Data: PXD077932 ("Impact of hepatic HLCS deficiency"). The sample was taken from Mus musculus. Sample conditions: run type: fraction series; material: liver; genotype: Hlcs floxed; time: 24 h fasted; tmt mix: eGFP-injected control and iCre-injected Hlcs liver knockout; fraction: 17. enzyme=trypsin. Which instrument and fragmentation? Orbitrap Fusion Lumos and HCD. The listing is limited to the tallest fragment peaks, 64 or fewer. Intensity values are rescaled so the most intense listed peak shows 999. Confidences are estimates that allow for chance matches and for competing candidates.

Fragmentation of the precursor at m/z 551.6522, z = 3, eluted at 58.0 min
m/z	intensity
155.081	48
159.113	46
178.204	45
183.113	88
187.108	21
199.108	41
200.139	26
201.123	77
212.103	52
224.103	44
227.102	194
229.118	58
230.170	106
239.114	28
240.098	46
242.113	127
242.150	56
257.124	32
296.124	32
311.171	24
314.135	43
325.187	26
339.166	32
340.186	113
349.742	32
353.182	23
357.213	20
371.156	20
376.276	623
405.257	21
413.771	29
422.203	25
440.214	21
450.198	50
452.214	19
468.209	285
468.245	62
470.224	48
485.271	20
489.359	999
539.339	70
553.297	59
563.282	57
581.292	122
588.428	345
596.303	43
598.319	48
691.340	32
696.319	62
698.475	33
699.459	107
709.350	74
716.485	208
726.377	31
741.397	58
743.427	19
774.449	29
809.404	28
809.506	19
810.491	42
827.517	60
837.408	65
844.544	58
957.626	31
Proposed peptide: LDPGSPELQQVLK[TMT6plex] (0.99)
Mods: a TMT 6/10/11-plex tag on K13; Chemical formula: C71[13C]4H126N17[15N]O23; Theoretical neutral mass: 1651.9348 Da; Precursor error: -0.0 ppm; Matched intensity: 77%; Backbone bonds with an ion: 8 of 12; From protein: Fatty acid synthase (Fasn, P19096); Species: Mus musculus; Observed mass: 1651.935 Da; Residues whose order the peaks leave open: L1-D2, P3-S5, P6-E7
Ions assigned:
ion	m/z
y2	489.359
y1	376.276
y3	588.428
internal-PGSPE	468.209
y4	716.485
internal-PE	227.102
internal-PGS	242.113
internal-PGSPEL	581.292
internal-PEL	340.186
y4-NH3	699.459
cleaved tag	230.170
a2	201.123
internal-PELQ	468.245
b7	696.319
y5-NH3	827.517
b2	229.118
y5	844.544
internal-LQ	242.150
b5	470.224
internal-PG	155.081
internal-PGS-H2O	224.103
internal-PELQQ	596.303
internal-SPE	314.135
internal-PE-CO	199.108
y4-H2O	698.475
internal-PGSP	339.166
internal-SPE-H2O	296.124
internal-QQ	257.124
y6	957.626
b8	809.404
internal-GSPE	371.156
b5-H2O	452.214